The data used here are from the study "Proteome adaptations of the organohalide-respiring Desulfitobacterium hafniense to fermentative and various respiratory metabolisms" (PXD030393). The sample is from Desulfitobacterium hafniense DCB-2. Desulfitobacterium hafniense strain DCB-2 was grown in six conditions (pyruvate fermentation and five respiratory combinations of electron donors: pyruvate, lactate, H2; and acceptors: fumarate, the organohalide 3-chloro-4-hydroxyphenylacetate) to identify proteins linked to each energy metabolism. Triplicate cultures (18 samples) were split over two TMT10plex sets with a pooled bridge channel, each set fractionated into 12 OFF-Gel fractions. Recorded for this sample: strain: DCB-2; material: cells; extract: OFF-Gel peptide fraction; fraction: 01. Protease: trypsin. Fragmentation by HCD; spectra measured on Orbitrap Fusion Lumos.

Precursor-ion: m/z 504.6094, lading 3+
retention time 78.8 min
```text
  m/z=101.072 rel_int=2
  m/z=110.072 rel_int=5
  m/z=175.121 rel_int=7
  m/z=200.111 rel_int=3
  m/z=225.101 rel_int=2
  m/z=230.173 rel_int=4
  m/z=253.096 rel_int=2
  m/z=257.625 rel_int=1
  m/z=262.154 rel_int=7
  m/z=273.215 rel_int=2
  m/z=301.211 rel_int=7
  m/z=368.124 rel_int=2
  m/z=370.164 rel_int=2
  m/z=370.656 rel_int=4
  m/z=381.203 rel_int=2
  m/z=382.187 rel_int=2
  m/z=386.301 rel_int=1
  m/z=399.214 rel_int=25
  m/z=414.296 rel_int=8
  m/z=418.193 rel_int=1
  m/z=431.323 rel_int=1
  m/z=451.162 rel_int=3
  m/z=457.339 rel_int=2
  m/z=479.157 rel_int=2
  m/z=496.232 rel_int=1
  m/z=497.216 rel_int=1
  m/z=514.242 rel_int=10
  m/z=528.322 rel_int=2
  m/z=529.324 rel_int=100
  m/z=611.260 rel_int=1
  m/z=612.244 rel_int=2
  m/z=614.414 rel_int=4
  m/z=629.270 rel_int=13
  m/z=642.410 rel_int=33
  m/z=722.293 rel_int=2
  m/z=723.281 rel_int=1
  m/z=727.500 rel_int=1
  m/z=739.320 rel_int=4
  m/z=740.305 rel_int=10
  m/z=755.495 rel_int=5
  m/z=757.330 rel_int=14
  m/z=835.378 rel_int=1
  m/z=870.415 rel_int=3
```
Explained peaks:
175.121  y1 +R
262.154  y2 +S
399.214  y3 +H
200.111  y3²⁺
514.242  y4 +D
257.625  y4²⁺
629.270  y5 +D
757.330  y6 +Q
870.415  y7 +L
301.211  b1 +(tmt)-A
414.296  b2 +L
529.324  b3 +D
642.410  b4 +L
755.495  b5 +L
381.203  y3-H2O
382.187  y3-NH3
496.232  y4-H2O
497.216  y4-NH3
611.260  y5-H2O
612.244  y5-NH3
739.320  y6-H2O
740.305  y6-NH3
370.164  y6-H2O²⁺
370.656  y6-NH3²⁺
273.215  a1
386.301  a2
614.414  a4
727.500  a5
225.101  int. HS
253.096  int. DH
368.124  int. DDH
101.072  Q immonium
110.072  H immonium
230.173  whole tag
Interpretation: (tmt)-ALDLLQDDHSR
Confidence: 0.99
PTMs: a TMT 6/10/11-plex tag on the N-terminus | Molecular formula: C61[13C]4H107N18[15N]O22 | Mass error: +8.0 ppm | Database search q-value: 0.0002 | Protein's organism: Desulfitobacterium hafniense | Observed mass: 1510.806 Da